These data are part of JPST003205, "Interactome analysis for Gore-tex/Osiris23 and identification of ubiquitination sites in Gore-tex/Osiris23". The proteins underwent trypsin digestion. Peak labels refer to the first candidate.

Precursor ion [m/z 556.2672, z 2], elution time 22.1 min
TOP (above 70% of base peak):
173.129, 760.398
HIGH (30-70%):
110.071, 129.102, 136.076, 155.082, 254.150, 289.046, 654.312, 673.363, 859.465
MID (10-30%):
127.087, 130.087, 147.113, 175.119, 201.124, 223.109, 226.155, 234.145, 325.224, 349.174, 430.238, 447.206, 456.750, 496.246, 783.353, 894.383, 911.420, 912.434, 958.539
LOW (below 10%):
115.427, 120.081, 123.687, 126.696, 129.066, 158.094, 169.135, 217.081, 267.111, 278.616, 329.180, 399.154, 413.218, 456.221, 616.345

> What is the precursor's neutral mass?
1110.520 Da, obtained as 2 × (m/z − 1.00728).

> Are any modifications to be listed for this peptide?
Modifications to report: none.

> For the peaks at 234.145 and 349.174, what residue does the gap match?
Taking the difference yields 115.029, in agreement with aspartate (D), residue mass 115.027.

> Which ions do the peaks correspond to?
147.113 (y1), 234.145 (y2), 349.174 (y3), 496.246 (y4), 654.312 (y6), 783.353 (y7), 911.420 (y8), 201.124 (b2), 329.180 (b3), 129.102 (y1-H2O), 130.087 (y1-NH3), 894.383 (y8-NH3), 447.206 (y8-H2O^2), 173.129 (a2), 120.081 (immonium F)

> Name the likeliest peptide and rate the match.
SLQEGTFDSK (confidence 99%)